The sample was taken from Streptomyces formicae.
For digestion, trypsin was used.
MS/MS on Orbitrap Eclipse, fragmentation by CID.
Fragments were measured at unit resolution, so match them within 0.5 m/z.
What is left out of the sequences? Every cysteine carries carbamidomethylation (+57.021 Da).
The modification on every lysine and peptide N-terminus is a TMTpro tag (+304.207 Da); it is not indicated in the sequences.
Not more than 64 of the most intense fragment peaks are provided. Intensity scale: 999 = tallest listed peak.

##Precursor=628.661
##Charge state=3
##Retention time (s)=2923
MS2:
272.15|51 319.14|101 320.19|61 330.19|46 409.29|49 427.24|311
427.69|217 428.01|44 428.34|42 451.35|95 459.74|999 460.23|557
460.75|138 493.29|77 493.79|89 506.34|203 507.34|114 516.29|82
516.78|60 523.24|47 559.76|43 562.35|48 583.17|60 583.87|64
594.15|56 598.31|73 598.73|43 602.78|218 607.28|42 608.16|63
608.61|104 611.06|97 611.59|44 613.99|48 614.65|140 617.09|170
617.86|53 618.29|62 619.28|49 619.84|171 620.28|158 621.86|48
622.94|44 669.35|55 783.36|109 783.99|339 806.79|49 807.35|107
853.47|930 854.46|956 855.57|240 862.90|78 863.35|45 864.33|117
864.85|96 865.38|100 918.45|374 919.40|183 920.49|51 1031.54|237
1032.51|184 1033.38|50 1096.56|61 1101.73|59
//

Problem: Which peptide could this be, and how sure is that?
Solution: {"QEAGGNGLPSYPHPR": "confident, 99%"}

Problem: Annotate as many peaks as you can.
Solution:
mz,ion
272.15,y2
409.29,y3
427.24,y7 2+
459.74,b7 2+
506.34,y4
516.29,b8 2+
562.35,b2
608.61,b10 2+
669.35,y5
807.35,b13 2+
853.47,y7
918.45,b7
919.40,b7 isotope
1031.54,b8
1032.51,b8 isotope

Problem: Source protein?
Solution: Pyruvate dehydrogenase E1 component (KY5_2168, A0A291Q6P7), residues 174 to 188.

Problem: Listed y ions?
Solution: y2, y3, y4, y5 and y7.